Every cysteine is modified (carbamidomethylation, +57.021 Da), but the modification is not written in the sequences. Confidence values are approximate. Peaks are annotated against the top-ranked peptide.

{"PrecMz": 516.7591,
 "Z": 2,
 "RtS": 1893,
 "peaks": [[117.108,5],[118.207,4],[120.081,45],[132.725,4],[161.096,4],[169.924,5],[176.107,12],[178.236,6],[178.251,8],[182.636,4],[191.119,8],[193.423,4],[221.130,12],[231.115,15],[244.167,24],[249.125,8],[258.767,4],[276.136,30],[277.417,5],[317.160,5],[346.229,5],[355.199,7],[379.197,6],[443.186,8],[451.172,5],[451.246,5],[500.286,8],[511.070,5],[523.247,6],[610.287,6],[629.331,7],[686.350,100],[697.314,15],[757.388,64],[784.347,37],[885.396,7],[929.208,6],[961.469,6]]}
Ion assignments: [(120.081, "immonium F"), (244.167, "y2"), (276.136, "b3"), (355.199, "y3-NH3"), (379.197, "y7++"), (500.286, "y4"), (629.331, "y5"), (686.350, "y6"), (757.388, "y7")]
Suggested sequence: AGFAGEQQPK (99%)
Chemical formula: C45H69N13O15; Monoisotopic mass: 1031.5036 Da; Precursor error: +0.0 ppm; Intensity explained: 56%; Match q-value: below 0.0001; Measured neutral mass: 1031.504 Da

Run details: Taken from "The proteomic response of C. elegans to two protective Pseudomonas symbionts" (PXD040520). Derived from Caenorhabditis elegans. About 1,500 worms per replicate were lysed with SDS/guanidinium buffer, sonicated with glass beads, reduced, alkylated and digested by SP3. Label-free DDA HCD nanoLC-MS/MS used a 2 h gradient on a 50 cm C18 column with an Orbitrap Fusion Lumos. Conditions of this sample: material: whole body; genotype: wild type; treatment: Escherichia coli OP50 (control); time: 12 h post L4 (young adult); medium: peptone-free medium plates. Digest: trypsin. Spectra were acquired by HCD fragmentation; the instrument was Orbitrap Fusion Lumos.